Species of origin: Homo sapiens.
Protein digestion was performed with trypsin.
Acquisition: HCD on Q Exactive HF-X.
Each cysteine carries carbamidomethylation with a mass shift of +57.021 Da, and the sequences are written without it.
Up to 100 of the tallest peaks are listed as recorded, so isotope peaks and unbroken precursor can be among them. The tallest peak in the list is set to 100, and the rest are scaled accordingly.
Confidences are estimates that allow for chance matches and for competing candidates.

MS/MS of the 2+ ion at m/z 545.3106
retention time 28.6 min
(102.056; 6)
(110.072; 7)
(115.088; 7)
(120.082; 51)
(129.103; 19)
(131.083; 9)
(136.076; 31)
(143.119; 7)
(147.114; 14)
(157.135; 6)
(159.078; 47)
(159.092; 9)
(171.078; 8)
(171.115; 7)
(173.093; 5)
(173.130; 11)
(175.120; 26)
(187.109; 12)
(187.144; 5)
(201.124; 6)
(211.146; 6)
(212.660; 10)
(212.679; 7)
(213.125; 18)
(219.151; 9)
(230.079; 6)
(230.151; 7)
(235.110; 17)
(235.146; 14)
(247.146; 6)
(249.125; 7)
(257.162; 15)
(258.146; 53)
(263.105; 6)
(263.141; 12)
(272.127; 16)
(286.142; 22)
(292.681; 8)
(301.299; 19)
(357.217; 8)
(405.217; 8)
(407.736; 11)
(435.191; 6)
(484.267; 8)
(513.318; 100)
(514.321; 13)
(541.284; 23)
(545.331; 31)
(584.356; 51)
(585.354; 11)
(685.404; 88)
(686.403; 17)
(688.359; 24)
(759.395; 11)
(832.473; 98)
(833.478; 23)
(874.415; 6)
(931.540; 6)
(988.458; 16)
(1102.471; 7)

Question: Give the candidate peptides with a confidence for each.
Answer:
  TGVFTAPLAGR (confident)

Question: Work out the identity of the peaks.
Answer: {"513.318": "y5", "832.473": "y8", "685.404": "y7", "258.146": "b3", "120.082": "F immonium", "584.356": "y6", "159.078": "b2", "175.120": "y1", "833.478": "y8 13C", "686.403": "y7 13C", "257.162": "y5 2+", "514.321": "y5 13C", "407.736": "y8-H2O 2+", "585.354": "y6 13C", "219.151": "internal VF-CO", "131.083": "a2", "405.217": "b4", "292.681": "y6 2+", "249.125": "internal FT", "230.151": "a3", "211.146": "internal PL", "931.540": "y9", "247.146": "internal VF", "173.093": "internal TA"}

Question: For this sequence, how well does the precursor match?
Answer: The calculated value is m/z 545.3062, and the resulting error is +8.1 ppm.

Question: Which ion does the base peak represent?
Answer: The peak at m/z 513.318 comes from y5, that is, the last 5 residues (PLAGR), charge 1+.

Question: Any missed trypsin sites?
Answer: Zero missed sites.